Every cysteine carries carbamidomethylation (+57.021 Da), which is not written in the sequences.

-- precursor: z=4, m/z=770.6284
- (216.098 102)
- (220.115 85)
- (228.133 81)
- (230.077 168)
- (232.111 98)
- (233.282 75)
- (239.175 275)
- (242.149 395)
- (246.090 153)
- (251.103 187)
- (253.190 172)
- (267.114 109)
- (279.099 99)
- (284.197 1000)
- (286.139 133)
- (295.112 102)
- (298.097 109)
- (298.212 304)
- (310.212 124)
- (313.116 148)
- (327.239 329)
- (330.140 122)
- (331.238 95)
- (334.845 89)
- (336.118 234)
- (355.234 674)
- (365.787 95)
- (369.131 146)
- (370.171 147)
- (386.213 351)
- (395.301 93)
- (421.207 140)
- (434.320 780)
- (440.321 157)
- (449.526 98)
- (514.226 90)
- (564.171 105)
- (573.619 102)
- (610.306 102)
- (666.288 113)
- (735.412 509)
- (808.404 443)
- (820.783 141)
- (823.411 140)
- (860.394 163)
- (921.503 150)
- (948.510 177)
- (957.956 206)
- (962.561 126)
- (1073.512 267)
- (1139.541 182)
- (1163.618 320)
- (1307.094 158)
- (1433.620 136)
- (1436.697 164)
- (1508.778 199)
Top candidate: GLLALGDYMNVQCHACIGGTNVGEDIR(+10)K(+8) (prob. 0.90)
Molecular formula: C116[13C]12H209N33[15N]6O42S3
Calculated monoisotopic mass: 3078.4804 Da
Mass error: +1.3 ppm
Explained intensity: 49%
Taxon: Homo sapiens
Residues the ladder does not order: G1-L3, L5-M9, N10-I17, G18-V22, G23-D25, I26-K28
Fragment assignments: 216.098 (internal-GGT) | 228.133 (internal-IGG) | 242.149 (internal-ALG) | 284.197 (b3) | 286.139 (internal-LGD) | 298.212 (internal-LLA) | 327.239 (a4) | 330.140 (internal-GGTN) | 336.118 (internal-GDY) | 355.234 (b4) | 369.131 (internal-CHA) | 434.320 (y3) | 735.412 (y6) | 957.956 (y17-H2O^2+) | 1073.512 (y19^2+) | 1163.618 (y11)

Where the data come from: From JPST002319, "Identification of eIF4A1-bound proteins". organism=Homo sapiens. Conditions of this sample: strain: HEK293; material: cells; extract: streptavidin pulldown; silac mix: light naive cells vs heavy SBP-tagged eIF4A1-expressing cells. Proteolysis was carried out with trypsin. Analysis was carried out on Q Exactive.